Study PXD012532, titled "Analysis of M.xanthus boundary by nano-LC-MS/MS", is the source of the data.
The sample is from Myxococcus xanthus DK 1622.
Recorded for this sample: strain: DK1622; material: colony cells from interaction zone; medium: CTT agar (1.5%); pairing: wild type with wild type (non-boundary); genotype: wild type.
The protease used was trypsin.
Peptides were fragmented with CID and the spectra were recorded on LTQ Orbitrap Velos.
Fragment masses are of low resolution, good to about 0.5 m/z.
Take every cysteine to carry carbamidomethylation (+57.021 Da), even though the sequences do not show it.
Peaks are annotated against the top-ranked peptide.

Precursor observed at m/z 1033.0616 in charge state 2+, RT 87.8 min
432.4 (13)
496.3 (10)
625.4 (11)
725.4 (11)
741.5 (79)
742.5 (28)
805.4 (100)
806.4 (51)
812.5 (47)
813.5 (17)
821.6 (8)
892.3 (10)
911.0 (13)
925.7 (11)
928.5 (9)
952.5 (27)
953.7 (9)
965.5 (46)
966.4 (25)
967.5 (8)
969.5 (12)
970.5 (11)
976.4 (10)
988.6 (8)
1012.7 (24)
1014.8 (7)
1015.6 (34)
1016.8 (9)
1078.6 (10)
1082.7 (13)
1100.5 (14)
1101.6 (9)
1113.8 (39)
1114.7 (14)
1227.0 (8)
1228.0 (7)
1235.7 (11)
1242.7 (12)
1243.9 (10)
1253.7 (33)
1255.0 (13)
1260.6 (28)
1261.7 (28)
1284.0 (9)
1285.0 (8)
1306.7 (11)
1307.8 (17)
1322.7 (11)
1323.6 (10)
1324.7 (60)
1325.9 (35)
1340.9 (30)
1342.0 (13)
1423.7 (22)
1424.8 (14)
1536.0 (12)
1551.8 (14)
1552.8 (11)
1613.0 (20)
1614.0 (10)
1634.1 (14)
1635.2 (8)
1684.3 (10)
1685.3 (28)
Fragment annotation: 432.4 y4, 725.4 b8, 741.5 y7, 742.5 y7 isotope, 812.5 y8, 813.5 y8 isotope, 821.6 b10-H2O, 892.3 y19++, 925.7 y9, 952.5 b11, 953.7 b11 isotope, 1012.7 y10, 1113.8 y11, 1114.7 y11 isotope, 1227.0 y12, 1228.0 y12 isotope, 1235.7 b14-H2O, 1253.7 b14, 1284.0 y13, 1285.0 y13 isotope, 1306.7 b15-H2O, 1307.8 b15-NH3, 1324.7 b15, 1325.9 b15 isotope, 1340.9 y14, 1342.0 y14 isotope, 1613.0 y17, 1614.0 y17 isotope, 1634.1 b18, 1635.2 b18 isotope
Putative IDs: {"NPAVAGSQGGITSLAPLVDAVK": "99%"}
Chemical formula: C90H153N25O30
Error: -6.2 ppm
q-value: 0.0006
Species: Myxococcus xanthus
Precursor neutral mass: 2064.109 Da
Stretches of unproven order: N1-A3, V4-A5, G6-Q8, P16-V18, D19-K22